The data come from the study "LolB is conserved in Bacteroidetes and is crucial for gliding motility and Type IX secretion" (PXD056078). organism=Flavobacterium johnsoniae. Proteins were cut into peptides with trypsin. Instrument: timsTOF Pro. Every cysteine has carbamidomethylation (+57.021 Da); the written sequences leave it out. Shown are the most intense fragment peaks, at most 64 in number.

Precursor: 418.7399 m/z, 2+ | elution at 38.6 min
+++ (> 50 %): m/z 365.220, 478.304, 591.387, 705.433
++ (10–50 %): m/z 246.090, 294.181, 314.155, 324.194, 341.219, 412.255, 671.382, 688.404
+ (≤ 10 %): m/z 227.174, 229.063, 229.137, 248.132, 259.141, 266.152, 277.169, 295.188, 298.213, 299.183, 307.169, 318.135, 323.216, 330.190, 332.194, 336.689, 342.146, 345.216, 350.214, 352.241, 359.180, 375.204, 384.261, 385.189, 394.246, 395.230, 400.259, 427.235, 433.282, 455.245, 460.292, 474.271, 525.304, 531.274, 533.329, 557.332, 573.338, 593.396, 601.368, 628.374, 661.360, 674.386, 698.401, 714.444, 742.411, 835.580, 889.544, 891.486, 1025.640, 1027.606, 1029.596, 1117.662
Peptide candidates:
  MNILAFK (confidence 0.99)
Monoisotopic mass: 835.4626 Da; Mass error: +3.2 ppm; Backbone bonds with an ion: 5 of 6; Order not shown by the fragments: F6-K7
Assignments: y6 (705.433), y4 (478.304), y5 (591.387), y3 (365.220), y2 (294.181), y6-NH3 (688.404), internal NIL (341.219), internal NILA (412.255), b2 (246.090), internal ILA (298.213), b2-NH3 (229.063), b3 (359.180), internal IL (227.174), y4-H2O (460.292), b3-NH3 (342.146)